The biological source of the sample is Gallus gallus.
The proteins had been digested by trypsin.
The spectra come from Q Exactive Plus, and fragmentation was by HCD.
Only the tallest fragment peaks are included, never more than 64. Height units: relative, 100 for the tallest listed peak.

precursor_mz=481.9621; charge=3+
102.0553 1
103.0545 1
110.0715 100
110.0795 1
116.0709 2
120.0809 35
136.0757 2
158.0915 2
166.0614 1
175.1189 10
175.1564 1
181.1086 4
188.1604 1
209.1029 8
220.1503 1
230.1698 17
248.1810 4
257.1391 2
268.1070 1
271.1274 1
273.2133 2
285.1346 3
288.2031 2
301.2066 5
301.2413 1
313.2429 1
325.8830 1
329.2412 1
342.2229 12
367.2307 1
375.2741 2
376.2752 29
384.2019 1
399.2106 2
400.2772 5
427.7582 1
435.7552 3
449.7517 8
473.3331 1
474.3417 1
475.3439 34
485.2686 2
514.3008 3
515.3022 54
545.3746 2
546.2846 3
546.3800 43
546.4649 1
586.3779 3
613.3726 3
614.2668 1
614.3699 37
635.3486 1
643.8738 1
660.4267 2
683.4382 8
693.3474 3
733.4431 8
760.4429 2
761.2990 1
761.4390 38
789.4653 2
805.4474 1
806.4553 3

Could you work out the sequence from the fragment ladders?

Neutral mass 1442.864 Da (precursor m/z 481.9621, 3+).

Beginning at water plus a proton (19.018), read the y ions from the C-terminus:
y1 376.2752: +357.2574 = K(+229.16)
y2 475.3439: +99.0687 = V
y3 546.3800: +71.0361 = A
y4 683.4382: +137.0582 = H
Mass difference, last y ion to MH+: 760.43 = an unassigned stretch

The b ions, taken from the N-terminus, build up from a proton (1.007):
b1 301.2066: +300.1993 = A with the terminal +229.16
b2 400.2772: +99.0706 = V
b3 515.3022: +115.0250 = D
b4 614.3699: +99.0677 = V
b5 761.4390: +147.0691 = F

The peptide matched here is (tmt)-AVDVFHAVK(tmt); its mass is calculated as 1442.865 Da.

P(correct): 0.99
Annotated peaks:
110.07,immonium H
120.08,immonium F
181.11,internal HA-CO
209.10,internal HA
230.17,whole tag
257.14,internal FH-CO
273.21,a1
285.13,internal FH
301.21,b1
342.22,y4++
376.28,y1
384.20,internal VFH
400.28,b2
449.75,b6++
475.34,y2
485.27,b7++
515.30,b3
546.38,y3
586.38,a4
614.37,b4
683.44,y4
733.44,a5
761.44,b5